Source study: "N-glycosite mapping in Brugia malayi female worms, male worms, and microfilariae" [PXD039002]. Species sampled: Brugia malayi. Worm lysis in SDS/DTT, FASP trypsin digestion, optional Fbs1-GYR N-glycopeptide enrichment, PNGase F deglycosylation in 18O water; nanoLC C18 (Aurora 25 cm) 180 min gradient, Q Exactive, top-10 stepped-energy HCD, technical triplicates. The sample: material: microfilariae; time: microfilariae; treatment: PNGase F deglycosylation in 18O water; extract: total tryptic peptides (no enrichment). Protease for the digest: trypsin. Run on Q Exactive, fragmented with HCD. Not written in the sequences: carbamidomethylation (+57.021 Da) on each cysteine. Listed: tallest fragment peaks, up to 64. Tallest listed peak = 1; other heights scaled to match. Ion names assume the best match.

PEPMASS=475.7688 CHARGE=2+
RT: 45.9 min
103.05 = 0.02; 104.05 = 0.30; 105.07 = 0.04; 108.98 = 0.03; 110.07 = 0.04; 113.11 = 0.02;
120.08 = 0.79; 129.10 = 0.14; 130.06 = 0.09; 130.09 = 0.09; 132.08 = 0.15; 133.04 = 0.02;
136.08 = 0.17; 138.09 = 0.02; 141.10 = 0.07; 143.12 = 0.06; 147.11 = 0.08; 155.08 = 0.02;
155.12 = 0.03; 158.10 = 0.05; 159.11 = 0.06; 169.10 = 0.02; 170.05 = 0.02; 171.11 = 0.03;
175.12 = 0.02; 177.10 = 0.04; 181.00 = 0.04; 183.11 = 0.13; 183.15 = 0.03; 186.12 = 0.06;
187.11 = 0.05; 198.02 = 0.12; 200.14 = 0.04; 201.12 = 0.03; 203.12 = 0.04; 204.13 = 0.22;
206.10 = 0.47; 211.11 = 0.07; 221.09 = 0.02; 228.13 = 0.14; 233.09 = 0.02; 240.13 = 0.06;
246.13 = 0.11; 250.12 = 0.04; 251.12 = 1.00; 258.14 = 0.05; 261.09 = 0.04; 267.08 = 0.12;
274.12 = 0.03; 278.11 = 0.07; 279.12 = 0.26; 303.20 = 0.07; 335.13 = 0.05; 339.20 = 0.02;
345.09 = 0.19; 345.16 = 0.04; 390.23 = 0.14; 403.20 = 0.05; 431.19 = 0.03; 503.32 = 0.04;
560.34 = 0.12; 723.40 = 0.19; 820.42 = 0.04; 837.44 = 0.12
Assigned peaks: 147.11 y1; 204.13 y2; 303.20 y3; 390.23 y4; 503.32 y5; 560.34 y6; 723.40 y7; 837.44 y8; 228.13 b2; 129.10 y1-H2O; 130.09 y1-NH3; 186.12 y2-H2O; 187.11 y2-NH3; 820.42 y8-NH3; 211.11 b2-NH3; 431.19 b4-NH3; 200.14 a2; 240.13 internal GIS-H2O; 258.14 internal GIS; 335.13 internal NYG; 136.08 immonium Y
Possible identities:
1. INYGISVGK - 99%
Modifications: none; Molecular formula: C43H71N11O13; Explained intensity: 29%; Taxon: Brugia malayi